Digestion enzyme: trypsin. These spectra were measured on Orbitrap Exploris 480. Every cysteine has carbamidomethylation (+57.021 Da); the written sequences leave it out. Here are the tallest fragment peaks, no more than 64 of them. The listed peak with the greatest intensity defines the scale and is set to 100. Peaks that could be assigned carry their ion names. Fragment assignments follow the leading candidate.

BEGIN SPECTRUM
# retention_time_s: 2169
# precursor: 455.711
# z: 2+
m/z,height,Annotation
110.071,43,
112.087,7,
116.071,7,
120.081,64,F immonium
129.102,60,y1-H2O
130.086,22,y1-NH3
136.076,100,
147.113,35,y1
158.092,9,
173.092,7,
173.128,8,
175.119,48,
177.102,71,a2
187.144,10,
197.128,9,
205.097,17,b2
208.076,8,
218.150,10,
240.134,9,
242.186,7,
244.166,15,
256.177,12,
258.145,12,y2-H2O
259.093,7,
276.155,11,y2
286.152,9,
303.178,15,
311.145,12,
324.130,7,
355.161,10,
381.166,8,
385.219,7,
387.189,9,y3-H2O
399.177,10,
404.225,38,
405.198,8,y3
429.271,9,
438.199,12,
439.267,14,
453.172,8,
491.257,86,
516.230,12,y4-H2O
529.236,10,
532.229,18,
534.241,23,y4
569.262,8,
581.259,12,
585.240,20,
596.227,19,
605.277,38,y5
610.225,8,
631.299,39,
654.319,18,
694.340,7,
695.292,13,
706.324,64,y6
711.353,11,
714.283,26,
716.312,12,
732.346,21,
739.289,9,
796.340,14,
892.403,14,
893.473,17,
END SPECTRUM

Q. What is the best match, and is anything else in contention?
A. GFTAEEEK, 0.99

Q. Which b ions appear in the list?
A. b2.

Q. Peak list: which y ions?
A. y1, y2, y3, y4, y5 and y6.

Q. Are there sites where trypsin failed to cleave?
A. None present.

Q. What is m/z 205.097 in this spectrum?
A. m/z 205.097 is assigned as b2, that is, the first 2 residues (GF), charge 1+.